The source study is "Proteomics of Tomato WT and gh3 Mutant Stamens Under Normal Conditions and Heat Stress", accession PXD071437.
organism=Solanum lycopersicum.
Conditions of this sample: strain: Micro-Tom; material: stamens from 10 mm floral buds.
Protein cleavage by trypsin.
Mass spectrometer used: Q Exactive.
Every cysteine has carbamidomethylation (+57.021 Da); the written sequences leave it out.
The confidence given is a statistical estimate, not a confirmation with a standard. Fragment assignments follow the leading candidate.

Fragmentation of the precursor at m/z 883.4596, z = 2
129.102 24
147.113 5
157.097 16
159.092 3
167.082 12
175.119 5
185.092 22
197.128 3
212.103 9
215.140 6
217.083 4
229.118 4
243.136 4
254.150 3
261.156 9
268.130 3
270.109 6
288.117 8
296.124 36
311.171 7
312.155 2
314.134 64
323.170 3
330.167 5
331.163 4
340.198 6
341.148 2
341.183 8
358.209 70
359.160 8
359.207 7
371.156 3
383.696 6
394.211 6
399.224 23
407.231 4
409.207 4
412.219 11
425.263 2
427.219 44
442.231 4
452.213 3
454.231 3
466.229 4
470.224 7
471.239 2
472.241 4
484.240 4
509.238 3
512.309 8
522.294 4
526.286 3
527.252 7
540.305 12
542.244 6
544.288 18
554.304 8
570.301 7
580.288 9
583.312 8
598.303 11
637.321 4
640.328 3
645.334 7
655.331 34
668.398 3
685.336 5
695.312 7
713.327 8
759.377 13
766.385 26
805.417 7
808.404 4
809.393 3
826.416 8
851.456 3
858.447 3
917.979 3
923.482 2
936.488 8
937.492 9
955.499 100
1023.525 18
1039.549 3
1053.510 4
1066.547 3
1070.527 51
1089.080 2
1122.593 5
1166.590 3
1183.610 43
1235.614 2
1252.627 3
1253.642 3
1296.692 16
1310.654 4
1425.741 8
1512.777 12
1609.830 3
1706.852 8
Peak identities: 147.113: y1 +K; 261.156: y2 +N; 358.209: y3 +P; 544.288: y4 +W; 645.334: y5 +T; 759.377: y6 +N; 858.447: y7 +V; 955.499: y8 +P; 1070.527: y9 +D; 1183.610: y10 +L; 1296.692: y11 +I; 1425.741: y12 +E; 1512.777: y13 +S; 1609.830: y14 +P; 805.417: y14++; 157.097: b2 +GV; 254.150: b3 +P; 341.183: b4 +S; 470.224: b5 +E; 583.312: b6 +I; 340.198: y3-H2O; 937.492: y8-H2O; 1053.510: y9-NH3; 1166.590: y10-NH3; 323.170: b4-H2O; 452.213: b5-H2O; 129.102: a2; 442.231: a5; 167.082: internal-PS-H2O; 185.092: internal-PS; 197.128: internal-VP; 212.103: internal-PN; 215.140: internal-EI-CO; 217.083: internal-SE; 229.118: internal-LD; 243.136: internal-EI; 296.124: internal-PSE-H2O; 311.171: internal-PVN; 312.155: internal-DPV; 314.134: internal-PSE; 330.167: internal-SEI; 412.219: internal-PVNT; 427.219: internal-PSEI; 540.305: internal-PSEIL; 598.303: internal-PVNTW; 655.331: internal-PSEILD; 159.092: imm W
Proposed peptides:
1) GVPSEILDPVNTWPNK: very strong
PTMs: none
Chemical formula: C80H124N20O25
Calculated mass: 1764.9046 Da
Share of listed intensity explained: 72%
Protein: phosphoenolpyruvate carboxykinase (ATP) (A0A3Q7JCG7)
Protein positions: 590-605
Protein's organism: Solanum lycopersicum
Precursor neutral mass: 1764.905 Da
Order not fixed by the main ion series: G1-V2